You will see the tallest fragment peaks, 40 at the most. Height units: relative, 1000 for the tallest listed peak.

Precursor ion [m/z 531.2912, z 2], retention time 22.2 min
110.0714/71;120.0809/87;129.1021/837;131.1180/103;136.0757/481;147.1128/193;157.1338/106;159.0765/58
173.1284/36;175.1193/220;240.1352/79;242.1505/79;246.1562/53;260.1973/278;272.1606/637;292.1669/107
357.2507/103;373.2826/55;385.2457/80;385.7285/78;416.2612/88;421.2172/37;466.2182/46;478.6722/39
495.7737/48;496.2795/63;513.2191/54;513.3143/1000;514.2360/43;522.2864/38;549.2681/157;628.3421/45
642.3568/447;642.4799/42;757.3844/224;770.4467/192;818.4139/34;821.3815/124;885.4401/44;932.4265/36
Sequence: AGYKEPGIAR (firm)
PTMs: none; Molecular formula: C47H76N14O14; Monoisotopic mass: 1060.5665 Da; Error: +1.2 ppm; Intensity explained: 46%; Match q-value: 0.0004; Protein match: Slit homolog 3 protein (SLIT3, O75094); Location: 874-883; Order not fixed by the main ion series: G2-Y3, G7-I8
Fragment annotation:
| m/z | ion |
|---|---|
| 136.0757 | imm(Y) |
| 175.1193 | y1 |
| 242.1505 | GIA internal |
| 246.1562 | y2 |
| 292.1669 | YK internal |
| 385.7285 | y7 2+ |
| 416.2612 | y4 |
| 495.7737 | y9 2+ |
| 513.3143 | y5 |
| 522.2864 | precursor-H2O 2+ |
| 549.2681 | b5 |
| 642.3568 | y6 |
| 770.4467 | y7 |

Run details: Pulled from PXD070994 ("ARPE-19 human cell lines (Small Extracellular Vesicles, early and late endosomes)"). In terms of species, the sample is from Homo sapiens. The study asks how LAMP2A, whose levels decline with aging, affects endosomal maturation, the protein content of endosomes and the exosome pathway in retinal pigment epithelial cells. Wild-type and knockout ARPE-19 cells were compared by label-free proteomics of small extracellular vesicles, early endosomes and late endosomes. The sample: strain: ARPE-19; material: late endosomes; genotype: wild type. Enzymatic digestion was performed using trypsin. Acquisition instrument: Q Exactive HF.